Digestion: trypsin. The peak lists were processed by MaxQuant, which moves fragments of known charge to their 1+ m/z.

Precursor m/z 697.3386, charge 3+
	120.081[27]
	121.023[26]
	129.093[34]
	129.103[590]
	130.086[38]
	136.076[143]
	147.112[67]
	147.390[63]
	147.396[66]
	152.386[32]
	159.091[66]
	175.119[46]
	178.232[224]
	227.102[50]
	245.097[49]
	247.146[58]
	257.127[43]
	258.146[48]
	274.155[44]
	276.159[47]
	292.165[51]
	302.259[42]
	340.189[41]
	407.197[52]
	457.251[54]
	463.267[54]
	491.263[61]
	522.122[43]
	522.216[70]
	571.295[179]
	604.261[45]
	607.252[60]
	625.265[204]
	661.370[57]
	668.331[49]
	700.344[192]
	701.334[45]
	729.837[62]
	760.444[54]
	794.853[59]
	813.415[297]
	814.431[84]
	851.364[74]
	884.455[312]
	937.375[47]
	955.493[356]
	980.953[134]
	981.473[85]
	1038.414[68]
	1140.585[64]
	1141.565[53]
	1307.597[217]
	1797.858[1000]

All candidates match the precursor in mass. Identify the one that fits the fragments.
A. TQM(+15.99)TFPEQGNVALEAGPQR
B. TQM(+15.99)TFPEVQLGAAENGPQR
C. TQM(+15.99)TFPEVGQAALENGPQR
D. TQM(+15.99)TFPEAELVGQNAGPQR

Pick C, TQM(+15.99)TFPEVGQAALENGPQR.

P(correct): 99%
Annotation: 120.081 (imm F), 175.119 (y1), 257.127 (int. GQA), 457.251 (y4), 571.295 (y5), 607.252 (b5-H2O), 625.265 (b5), 700.344 (y6), 813.415 (y7), 851.364 (b7), 884.455 (y8), 955.493 (y9), 1140.585 (y11)